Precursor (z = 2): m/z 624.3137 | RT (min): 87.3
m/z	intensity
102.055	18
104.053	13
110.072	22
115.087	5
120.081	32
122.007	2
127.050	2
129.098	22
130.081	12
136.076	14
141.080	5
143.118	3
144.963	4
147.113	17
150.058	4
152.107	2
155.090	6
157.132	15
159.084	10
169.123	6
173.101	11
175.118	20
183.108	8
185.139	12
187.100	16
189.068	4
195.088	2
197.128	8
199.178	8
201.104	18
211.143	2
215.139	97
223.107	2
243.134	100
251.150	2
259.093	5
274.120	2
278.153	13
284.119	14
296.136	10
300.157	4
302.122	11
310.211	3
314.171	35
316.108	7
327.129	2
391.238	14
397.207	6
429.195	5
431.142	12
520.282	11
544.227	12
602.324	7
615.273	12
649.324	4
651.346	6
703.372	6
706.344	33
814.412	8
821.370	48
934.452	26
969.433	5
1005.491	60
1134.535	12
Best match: LEALDGEELMK
Conf.: 99%
Also possible: none
PTMs: none | Chemical formula: C53H90N12O20S | Precursor mass error: +1.1 ppm | Backbone bonds with an ion: 10 of 10 | Species: Gallus gallus | Observed mass: 1246.613 Da
Fragment matches: [(102.055, "imm E"), (104.053, "imm M"), (147.113, "y1"), (215.139, "a2"), (243.134, "b2"), (259.093, "EE internal"), (278.153, "y2"), (300.157, "ALD internal"), (314.171, "b3"), (391.238, "y3"), (429.195, "EALD internal"), (431.142, "DGEE internal"), (520.282, "y4"), (649.324, "y5"), (706.344, "y6"), (821.370, "y7"), (934.452, "y8"), (1005.491, "y9"), (1134.535, "y10")]

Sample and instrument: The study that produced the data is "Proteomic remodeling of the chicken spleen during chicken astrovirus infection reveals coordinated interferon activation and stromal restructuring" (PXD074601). organism=Gallus gallus. The study asks how chicken astrovirus infection, linked to white chick syndrome, changes the spleen proteome. Twenty-one-day-old specific-pathogen-free White Leghorn chickens were orally infected with the virus or given PBS, and spleens taken 4 days later were compared by label-free quantitative proteomics and integrated with earlier RNA-seq data. Conditions of this sample: strain: specific-pathogen-free White Leghorn; material: spleen; time: 4 days post-infection. Digest: trypsin. Acquired on Q Exactive.